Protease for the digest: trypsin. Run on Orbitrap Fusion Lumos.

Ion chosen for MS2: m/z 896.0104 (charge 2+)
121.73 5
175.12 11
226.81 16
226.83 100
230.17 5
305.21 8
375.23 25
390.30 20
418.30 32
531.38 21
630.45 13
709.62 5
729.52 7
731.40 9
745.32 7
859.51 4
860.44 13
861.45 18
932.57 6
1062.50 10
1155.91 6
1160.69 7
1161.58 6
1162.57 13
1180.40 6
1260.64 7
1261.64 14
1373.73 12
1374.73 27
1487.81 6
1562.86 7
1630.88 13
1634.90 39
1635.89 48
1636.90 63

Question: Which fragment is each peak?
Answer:
175.12  y1
305.21  cleaved tag
375.23  y3
390.30  a1
418.30  b1
531.38  b2
630.45  b3
729.52  b4
731.40  y7
860.44  y8
1062.50  y10
1161.58  y11
1260.64  y12
1373.73  y13

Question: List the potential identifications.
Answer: {"(+304.21)-IIVVSDEVAADTVR": "very strong, 99%"}

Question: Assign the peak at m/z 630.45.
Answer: m/z 630.45 is due to b3, that is, the first 3 residues (IIV), charge 1+.

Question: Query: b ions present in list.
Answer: b1, b2, b3 and b4.